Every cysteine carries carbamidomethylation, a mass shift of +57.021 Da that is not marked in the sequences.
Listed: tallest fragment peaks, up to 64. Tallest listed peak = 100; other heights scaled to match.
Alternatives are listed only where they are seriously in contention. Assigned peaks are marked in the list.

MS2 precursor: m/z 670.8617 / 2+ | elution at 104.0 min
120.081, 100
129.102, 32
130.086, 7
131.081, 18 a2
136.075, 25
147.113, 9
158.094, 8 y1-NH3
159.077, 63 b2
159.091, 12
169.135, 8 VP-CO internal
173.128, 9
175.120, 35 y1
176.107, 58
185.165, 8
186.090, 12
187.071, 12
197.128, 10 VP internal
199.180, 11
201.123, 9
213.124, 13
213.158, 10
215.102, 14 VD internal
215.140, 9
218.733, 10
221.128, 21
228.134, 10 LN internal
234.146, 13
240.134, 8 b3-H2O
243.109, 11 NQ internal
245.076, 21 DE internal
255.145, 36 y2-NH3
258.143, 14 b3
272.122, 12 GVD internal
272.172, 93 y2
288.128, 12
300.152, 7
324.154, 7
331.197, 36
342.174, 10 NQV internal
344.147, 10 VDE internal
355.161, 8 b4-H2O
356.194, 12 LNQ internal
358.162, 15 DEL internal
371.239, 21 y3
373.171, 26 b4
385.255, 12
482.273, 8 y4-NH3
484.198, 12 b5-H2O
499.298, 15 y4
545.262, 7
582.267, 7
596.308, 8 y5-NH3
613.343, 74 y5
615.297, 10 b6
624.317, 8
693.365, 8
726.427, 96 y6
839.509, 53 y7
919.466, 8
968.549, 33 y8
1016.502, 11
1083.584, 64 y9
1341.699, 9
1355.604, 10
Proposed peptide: TGVDELLNQVPR (almost certain, 99%)
Modified residues: none
Chemical formula: C57H97N17O20
Monoisotopic mass: 1339.7096 Da
Precursor error: -0.5 ppm
Species: Proteus mirabilis
Observed mass: 1339.709 Da

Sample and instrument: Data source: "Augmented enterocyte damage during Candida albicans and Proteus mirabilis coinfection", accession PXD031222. The study covers Candida albicans and Proteus mirabilis HI4320. Recorded for this sample: strain: HI4320; medium: KBM cell culture medium; treatment: none (unconditioned medium); time: 5 h. Digestion of the proteins employed trypsin. The mass spectrometer was Q Exactive HF.